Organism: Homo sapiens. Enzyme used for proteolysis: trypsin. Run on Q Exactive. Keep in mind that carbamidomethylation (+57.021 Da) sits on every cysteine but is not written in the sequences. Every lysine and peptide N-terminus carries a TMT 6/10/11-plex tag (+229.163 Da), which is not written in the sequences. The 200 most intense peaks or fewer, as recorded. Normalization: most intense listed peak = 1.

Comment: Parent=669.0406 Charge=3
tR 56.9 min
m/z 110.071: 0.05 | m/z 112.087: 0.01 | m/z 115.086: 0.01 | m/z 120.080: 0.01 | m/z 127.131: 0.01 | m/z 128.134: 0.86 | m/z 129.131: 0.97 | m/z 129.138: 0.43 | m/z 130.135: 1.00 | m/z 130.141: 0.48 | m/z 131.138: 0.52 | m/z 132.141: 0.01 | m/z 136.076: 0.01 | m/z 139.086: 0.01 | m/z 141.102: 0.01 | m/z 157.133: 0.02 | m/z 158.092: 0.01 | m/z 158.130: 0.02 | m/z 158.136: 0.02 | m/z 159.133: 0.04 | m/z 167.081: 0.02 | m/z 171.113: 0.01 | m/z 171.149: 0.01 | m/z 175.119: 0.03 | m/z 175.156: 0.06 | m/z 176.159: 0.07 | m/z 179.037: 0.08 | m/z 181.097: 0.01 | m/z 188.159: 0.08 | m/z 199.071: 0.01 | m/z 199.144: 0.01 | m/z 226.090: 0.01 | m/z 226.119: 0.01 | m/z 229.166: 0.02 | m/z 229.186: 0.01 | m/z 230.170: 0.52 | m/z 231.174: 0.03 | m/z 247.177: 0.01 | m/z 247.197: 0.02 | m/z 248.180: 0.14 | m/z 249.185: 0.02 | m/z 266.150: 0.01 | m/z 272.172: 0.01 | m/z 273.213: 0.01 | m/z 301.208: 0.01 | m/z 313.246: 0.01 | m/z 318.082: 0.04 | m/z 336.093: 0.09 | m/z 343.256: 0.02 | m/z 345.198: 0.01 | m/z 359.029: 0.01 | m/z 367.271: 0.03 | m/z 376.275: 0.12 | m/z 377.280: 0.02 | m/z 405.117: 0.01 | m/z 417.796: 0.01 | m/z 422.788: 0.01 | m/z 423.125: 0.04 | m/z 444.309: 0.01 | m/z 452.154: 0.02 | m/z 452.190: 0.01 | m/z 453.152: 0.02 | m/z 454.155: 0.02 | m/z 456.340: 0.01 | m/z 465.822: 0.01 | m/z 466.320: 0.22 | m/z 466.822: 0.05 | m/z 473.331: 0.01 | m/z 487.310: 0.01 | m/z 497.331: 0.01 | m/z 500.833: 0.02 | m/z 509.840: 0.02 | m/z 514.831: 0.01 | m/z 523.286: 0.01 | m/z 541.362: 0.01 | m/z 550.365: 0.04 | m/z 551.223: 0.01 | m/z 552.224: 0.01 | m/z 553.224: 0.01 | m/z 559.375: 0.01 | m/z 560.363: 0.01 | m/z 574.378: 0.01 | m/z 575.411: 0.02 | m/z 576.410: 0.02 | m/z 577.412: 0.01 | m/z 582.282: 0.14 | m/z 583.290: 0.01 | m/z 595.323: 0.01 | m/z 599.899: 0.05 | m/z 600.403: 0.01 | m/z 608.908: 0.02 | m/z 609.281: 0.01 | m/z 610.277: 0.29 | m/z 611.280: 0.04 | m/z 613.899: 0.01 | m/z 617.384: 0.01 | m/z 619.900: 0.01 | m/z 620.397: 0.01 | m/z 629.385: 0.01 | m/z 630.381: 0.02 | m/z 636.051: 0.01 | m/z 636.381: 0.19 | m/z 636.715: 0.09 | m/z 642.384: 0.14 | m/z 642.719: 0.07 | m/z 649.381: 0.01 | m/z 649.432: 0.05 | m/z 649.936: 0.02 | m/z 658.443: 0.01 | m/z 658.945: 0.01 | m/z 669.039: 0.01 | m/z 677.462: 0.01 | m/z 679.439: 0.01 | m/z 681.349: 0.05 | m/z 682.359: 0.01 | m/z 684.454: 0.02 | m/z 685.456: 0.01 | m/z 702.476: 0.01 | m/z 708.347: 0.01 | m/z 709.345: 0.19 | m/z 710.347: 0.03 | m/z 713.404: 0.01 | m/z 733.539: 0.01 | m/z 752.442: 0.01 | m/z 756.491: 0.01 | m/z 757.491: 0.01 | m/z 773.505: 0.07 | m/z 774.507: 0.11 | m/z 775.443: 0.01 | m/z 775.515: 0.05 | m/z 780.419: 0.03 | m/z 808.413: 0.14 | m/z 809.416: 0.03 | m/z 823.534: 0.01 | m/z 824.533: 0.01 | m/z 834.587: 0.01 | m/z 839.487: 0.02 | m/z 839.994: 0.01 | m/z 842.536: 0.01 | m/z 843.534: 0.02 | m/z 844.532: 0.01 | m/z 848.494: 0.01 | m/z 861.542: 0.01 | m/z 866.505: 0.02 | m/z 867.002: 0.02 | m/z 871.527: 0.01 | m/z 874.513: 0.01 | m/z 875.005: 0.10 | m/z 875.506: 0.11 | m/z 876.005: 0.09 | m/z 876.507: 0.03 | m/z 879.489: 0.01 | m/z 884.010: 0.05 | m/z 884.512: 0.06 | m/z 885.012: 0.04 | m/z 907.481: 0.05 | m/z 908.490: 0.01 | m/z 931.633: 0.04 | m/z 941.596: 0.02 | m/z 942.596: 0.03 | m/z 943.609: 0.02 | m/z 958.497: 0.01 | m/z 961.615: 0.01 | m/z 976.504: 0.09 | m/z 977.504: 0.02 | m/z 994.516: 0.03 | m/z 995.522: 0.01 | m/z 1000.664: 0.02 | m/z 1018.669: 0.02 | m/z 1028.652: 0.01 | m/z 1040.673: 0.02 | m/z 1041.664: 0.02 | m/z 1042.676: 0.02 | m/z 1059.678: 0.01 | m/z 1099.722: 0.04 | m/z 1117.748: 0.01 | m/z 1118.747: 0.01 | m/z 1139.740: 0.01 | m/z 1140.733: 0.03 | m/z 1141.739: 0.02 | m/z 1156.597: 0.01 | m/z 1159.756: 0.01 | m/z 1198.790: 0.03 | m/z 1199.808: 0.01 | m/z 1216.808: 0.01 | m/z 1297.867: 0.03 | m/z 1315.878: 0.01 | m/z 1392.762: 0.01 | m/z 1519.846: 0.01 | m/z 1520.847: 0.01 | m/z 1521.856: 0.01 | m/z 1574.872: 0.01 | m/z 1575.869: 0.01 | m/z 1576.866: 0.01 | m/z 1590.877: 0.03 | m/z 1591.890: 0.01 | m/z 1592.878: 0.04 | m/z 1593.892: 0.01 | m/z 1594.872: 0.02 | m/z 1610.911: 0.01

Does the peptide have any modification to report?
Yes. Modification(s): phosphorylation on S8 and phosphorylation on S9.

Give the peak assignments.
376.28 → y1
473.33 → y2
1000.66 → b5
500.83 → b5(2+)
1099.72 → b6
550.37 → b6(2+)
1198.79 → b7
599.90 → b7(2+)
709.35 → y4-H3PO4
808.41 → y5-H3PO4
907.48 → y6-H3PO4
541.36 → b6-H2O(2+)
636.38 → prec-H3PO4(3+)
669.04 → prec(3+)
230.17 → intact tag
127.13 → reporter
128.13 → reporter
129.13 → reporter
129.14 → reporter
130.14 → reporter
130.14 → reporter
131.14 → reporter
132.14 → reporter 13C
231.17 → intact tag 13C
377.28 → y1 13C
600.40 → b7(2+) 13C
636.72 → prec-H3PO4(3+) 13C
710.35 → y4-H3PO4 13C
809.42 → y5-H3PO4 13C
908.49 → y6-H3PO4 13C

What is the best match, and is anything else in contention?
1. QSVVKVVS(+79.97)S(+79.97)PK: 0.90

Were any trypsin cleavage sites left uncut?
The missed-cleavage count is 1, with no cut after K5.

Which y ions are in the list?
y1 and y2.